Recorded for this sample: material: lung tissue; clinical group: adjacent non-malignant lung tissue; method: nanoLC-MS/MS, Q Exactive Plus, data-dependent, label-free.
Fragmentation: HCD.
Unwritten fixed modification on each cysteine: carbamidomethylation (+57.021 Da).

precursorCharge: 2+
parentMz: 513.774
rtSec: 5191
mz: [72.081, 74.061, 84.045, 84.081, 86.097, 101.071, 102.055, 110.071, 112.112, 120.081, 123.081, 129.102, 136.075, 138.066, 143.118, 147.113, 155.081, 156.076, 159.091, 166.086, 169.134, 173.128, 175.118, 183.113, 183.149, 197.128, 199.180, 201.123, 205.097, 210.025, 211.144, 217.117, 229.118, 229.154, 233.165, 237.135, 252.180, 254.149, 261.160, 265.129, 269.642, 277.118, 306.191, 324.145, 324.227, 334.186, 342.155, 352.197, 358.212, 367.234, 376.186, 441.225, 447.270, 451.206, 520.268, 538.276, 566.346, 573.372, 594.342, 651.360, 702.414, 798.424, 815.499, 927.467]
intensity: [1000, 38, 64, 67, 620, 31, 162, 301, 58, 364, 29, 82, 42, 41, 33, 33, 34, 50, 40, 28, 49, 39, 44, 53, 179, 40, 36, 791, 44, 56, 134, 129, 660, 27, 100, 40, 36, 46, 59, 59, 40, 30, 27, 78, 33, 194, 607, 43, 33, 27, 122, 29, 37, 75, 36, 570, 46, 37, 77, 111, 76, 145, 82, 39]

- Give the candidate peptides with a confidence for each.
  VEFLPVHW
Match probability: 0.99

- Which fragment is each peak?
  205.10 y1; 342.16 y2; 441.23 y3; 538.28 y4; 269.64 y4 2+; 651.36 y5; 798.42 y6; 927.47 y7; 229.12 b2; 376.19 b3; 324.15 y2-H2O; 520.27 y4-H2O; 201.12 a2; 169.13 internal PV-CO; 183.15 internal LP-CO; 197.13 internal PV; 211.14 internal LP; 233.17 internal FL-CO; 237.14 internal VH; 261.16 internal FL; 277.12 internal EF; 334.19 internal PVH; 358.21 internal FLP; 447.27 internal LPVH; 72.08 V immonium; 84.05 E-H2O immonium; 86.10 L/I immonium; 102.06 E immonium; 110.07 H immonium; 120.08 F immonium; 159.09 W immonium

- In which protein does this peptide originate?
  SEC23-interacting protein (SEC23IP, Q9Y6Y8), residues 495 to 502.

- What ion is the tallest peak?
  The peak at m/z 72.081 belongs to V immonium, i.e. the immonium ion of valine.